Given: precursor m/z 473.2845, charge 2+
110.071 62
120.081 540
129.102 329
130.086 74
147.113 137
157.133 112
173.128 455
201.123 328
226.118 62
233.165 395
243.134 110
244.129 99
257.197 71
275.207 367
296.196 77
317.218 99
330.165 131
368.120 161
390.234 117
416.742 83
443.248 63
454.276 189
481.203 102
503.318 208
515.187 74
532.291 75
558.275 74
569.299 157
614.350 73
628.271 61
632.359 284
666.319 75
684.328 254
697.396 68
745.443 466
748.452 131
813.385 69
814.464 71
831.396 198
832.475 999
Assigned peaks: 147.113 [y1]; 275.207 [y2]; 390.234 [y3]; 503.318 [y4]; 632.359 [y5]; 745.443 [y6]; 832.475 [y7]; 416.742 [y7++]; 201.123 [b2]; 443.248 [b4]; 129.102 [y1-H2O]; 130.086 [y1-NH3]; 257.197 [y2-H2O]; 614.350 [y5-H2O]; 814.464 [y7-H2O]; 296.196 [b3-H2O]; 173.128 [a2]; 243.134 [LE internal]; 244.129 [DK internal]; 330.165 [SLE internal]
Top candidate: ISLELDKK (very high, 99%)
Elemental formula: C42H76N10O14
Theoretical neutral mass: 944.5542 Da
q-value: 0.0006
Source protein: Dehydrogenase/reductase SDR family member 7C (DHRS7C, A6NNS2)
Residues: 139-146
Species: Homo sapiens
Measured neutral mass: 944.554 Da
Order taken from the database: none

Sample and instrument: The biological source of the sample is Homo sapiens. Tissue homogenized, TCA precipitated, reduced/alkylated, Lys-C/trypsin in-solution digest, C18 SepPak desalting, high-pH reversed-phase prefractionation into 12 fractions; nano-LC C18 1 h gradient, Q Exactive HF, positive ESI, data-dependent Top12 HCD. The sample: material: right atrium biopsy; clinical group: mitral valve regurgitation; fraction: 9. Digestion of the proteins employed trypsin. Dissociation method: HCD.